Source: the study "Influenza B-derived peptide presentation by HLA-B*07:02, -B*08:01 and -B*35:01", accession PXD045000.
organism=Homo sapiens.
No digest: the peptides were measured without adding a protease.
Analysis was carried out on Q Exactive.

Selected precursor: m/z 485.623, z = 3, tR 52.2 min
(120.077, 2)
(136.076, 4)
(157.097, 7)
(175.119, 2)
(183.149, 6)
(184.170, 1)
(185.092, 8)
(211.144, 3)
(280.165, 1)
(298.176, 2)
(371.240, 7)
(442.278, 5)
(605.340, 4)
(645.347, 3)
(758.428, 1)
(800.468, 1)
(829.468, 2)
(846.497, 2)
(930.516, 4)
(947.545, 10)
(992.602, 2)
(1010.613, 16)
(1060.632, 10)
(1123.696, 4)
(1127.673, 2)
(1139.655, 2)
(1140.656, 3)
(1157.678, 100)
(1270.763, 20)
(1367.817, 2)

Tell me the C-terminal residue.
It is phenylalanine (F).

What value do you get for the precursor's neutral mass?
Neutral mass: 1453.847 Da; formula: (m/z − 1.00728) × 3.

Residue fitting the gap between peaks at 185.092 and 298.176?
For a gap of 113.084, the match is leucine or isoleucine (L/I), with residue mass 113.084.

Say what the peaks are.
  846.50 y7
  947.55 y8
  1060.63 y9
  1157.68 y10
  1270.76 y11
  1367.82 y12
  185.09 b2
  298.18 b3
  645.35 y5-NH3
  758.43 y6-NH3
  829.47 y7-NH3
  930.52 y8-NH3
  1140.66 y10-NH3
  280.17 b3-H2O
  157.10 a2
  183.15 int(PL-CO)
  211.14 int(PL)

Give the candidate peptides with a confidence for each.
SPLPLTALSPRRF
ID confidence: 99%

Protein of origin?
Choline/ethanolamine transporter FLVCR1 (FLVCR1, Q9Y5Y0), residues 96 to 108.

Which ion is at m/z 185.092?
mz=185.092; ion=b2; description=the first 2 residues (SP), charge 1+

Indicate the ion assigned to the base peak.
Ion: y10. m/z: 1157.678. Corresponds to the last 10 residues (PLTALSPRRF), charge 1+.

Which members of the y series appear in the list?
y7, y8, y9, y10, y11 and y12.